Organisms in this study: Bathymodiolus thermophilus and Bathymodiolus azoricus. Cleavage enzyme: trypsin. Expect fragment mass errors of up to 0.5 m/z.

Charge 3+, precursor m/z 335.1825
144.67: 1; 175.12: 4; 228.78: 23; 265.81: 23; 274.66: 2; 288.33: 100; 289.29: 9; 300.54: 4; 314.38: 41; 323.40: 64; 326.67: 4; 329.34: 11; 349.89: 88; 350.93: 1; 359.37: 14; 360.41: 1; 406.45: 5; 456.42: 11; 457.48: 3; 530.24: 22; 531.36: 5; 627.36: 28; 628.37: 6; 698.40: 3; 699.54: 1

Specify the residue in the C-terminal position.
R, that is, arginine.

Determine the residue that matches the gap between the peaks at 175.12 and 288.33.
Spacing 113.21 -> leucine or isoleucine (L/I), residue mass 113.08.

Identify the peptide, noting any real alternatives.
EFRDPAIR
Reliability: very likely, 95%

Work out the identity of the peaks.
175.12 [y1], 288.33 [y2], 359.37 [y3], 456.42 [y4], 228.78 [y4^2], 274.66 [b4^2], 323.40 [b5^2], 530.24 [b4-18], 265.81 [b4-18^2], 627.36 [b5-18], 314.38 [b5-18^2], 698.40 [b6-18], 349.89 [b6-18^2], 406.45 [b7-18^2], 329.34 [precursor-18^3], 360.41 [y3 M+1], 457.48 [y4 M+1], 699.54 [b6-18 M+1]

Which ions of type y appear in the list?
y1, y2, y3 and y4.

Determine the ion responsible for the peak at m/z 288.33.
m/z 288.33 is identified as y2, representing the last 2 residues (IR), charge 1+.

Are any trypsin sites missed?
1, namely after R3.

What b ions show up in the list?
b4 and b5.